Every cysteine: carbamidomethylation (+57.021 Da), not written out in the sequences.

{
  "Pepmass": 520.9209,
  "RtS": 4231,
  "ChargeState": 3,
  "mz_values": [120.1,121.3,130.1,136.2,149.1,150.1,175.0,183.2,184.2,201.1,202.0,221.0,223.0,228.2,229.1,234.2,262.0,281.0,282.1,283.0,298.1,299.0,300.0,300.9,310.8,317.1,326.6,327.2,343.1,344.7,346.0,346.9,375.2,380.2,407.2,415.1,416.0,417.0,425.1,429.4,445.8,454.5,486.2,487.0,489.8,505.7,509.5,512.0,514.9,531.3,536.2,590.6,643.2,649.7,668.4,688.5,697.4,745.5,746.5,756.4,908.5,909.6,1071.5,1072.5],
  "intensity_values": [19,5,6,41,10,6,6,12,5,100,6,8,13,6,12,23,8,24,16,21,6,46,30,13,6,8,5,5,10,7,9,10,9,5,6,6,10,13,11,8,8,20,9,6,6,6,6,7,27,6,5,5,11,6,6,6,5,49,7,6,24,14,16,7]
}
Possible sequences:
1) DLNFYYGSFHGLK [confident, 99%]
Modifications: none; Formula: C75H101N17O20; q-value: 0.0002; From protein: Phosphate ABC transporter ATP-binding protein (pstB, A0A1S1P803); Protein positions: 29-41; Protein's organism: Methylorubrum extorquens; Residues whose order the peaks leave open: D1-L2, S8-H10, G11-K13
Fragment ions: {"201.1": "a2", "745.5": "y7", "299.0": "y3-H2O", "136.2": "Y immonium", "908.5": "y8", "454.5": "y4 or y8^2+", "120.1": "F immonium", "1071.5": "y9", "909.6": "y8 isotope", "229.1": "b2", "343.1": "b3", "317.1": "y3", "344.7": "y6^2+", "1072.5": "y9 isotope", "746.5": "y7 isotope", "688.5": "y6", "130.1": "y1-NH3"}

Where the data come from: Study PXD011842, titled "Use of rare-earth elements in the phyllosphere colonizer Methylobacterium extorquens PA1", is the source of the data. The sample under study is from Methylorubrum extorquens PA1. Cells lysed in 8 M urea by sonication, reduced with TCEP, alkylated with iodoacetamide, trypsin-digested, C18-desalted; nanoLC on a 50 cm EASY-Spray C18 column, Orbitrap Fusion DDA top-speed with HCD and ion-trap MS2. Sample conditions: strain: PA1; material: bacterial cells; setting: in planta (Arabidopsis thaliana phyllosphere). For digestion, trypsin was used. The instrument in this experiment was Orbitrap Fusion; ions were fragmented by HCD. Fragments were measured at unit resolution, so match them within 0.5 m/z.